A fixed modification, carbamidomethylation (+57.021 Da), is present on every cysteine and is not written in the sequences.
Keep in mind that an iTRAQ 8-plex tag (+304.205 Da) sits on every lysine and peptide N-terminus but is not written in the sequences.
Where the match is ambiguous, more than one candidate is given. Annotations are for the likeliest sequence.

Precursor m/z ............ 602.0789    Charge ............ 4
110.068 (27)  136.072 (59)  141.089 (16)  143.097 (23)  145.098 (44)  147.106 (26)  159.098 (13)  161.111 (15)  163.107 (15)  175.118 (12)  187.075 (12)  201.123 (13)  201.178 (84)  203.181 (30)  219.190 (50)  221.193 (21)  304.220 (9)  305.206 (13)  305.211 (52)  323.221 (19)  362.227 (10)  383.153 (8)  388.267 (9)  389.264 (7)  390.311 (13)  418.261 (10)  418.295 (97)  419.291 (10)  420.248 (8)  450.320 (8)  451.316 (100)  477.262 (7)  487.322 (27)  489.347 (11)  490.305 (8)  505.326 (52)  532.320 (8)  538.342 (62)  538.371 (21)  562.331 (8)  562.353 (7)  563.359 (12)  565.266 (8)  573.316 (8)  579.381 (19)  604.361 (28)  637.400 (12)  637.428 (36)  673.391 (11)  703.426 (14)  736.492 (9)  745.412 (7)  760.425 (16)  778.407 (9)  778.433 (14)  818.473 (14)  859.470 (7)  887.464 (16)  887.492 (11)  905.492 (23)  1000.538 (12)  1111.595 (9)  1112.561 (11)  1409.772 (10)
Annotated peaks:
- 451.316: y1
- 538.342: y2
- 637.428: y3
- 736.492: y4
- 418.295: b1
- 505.326: b2
- 703.426: b4
- 905.492: b6
- 487.322: b2-H2O
- 887.464: b6-H2O
- 305.211: intact tag
Peptide call: ISPTN(deam)SLASSEYNVVSK
Probability: 0.85
Could also be: ISPTNSLASSEYNVVSK picked at isotope +1 (0.10)
PTMs: deamidation on N5 | Chemical formula: C91[13C]14H173N25[15N]2O36 | Calculated mass: 2404.2947 Da | Share of listed intensity explained: 36% | Bond coverage: 8 of 16 | Protein match: GS catalytic domain-containing protein (Ahy_A02g005534, A0A445E722) | Position in protein: 369-385 | Order not fixed by the main ion series: P3-T4, N5-S6, L7-N13

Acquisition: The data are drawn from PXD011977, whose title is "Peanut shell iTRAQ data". In terms of species, the sample is from Arachis hypogaea. Experimental condition: run type: fraction series; material: shell; extract: high-pH reversed-phase peptide fraction; itraq channels: mixed treatment conditions. Peptides were produced with trypsin as the protease. The instrument was TripleTOF 5600.